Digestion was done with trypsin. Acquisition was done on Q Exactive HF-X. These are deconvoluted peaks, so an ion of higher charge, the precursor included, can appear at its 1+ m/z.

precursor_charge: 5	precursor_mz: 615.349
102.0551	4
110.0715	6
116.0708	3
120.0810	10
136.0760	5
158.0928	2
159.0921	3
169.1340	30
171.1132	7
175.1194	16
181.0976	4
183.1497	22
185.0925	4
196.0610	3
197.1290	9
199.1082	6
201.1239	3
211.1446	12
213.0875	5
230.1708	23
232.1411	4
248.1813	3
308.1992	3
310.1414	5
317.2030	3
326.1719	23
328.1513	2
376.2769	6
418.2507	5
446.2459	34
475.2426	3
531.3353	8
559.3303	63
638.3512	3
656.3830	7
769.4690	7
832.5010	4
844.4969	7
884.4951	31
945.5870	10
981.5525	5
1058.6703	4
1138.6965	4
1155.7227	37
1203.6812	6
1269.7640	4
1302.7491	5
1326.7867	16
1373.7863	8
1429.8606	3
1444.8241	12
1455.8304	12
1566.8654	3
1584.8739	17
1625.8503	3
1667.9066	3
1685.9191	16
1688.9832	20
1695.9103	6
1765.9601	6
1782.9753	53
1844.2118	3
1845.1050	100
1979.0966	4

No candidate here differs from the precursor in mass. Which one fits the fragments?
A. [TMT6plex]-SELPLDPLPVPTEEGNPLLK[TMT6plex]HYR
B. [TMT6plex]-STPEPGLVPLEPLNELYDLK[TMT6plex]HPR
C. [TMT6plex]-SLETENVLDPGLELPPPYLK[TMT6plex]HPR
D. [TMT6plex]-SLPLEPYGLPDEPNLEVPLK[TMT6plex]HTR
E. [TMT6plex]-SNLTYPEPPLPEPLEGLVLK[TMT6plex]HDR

Answer: A

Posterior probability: 99%
Interpreted peaks: y1+ = 175.1194 | y3+ = 475.2426 | y4+ = 832.5010 | y5+ = 945.5870 | y6+ = 1058.6703 | y7+ = 1155.7227 | y8+ = 1269.7640 | y9+ = 1326.7867 | y10+ = 1455.8304 | y11+ = 1584.8739 | y12+ = 1685.9191 | y13+ = 1782.9753 | y15+ = 1979.0966 | b1+ = 317.2030 | b2+ = 446.2459 | b3+ = 559.3303 | b4+ = 656.3830 | b5+ = 769.4690 | b6+ = 884.4951 | b7+ = 981.5525 | y1-NH3+ = 158.0928 | y7-NH3+ = 1138.6965 | y11-H2O+ = 1566.8654 | y12-H2O+ = 1667.9066 | y13-NH3+ = 1765.9601 | a2+ = 418.2507 | a3+ = 531.3353 | internal PV-CO = 169.1340 | internal PT-CO = 171.1132 | internal PT-H2O = 181.0976 | internal LP-CO = 183.1497 | internal DP-CO = 185.0925 | internal PV = 197.1290 | internal PT = 199.1082 | internal LP = 211.1446 | internal DP = 213.0875 | internal PLP = 308.1992 | internal PTE-H2O = 310.1414 | internal PLD = 326.1719 | internal PTE = 328.1513 | imm E = 102.0551 | imm H = 110.0715 | imm Y = 136.0760 | tag ion = 230.1708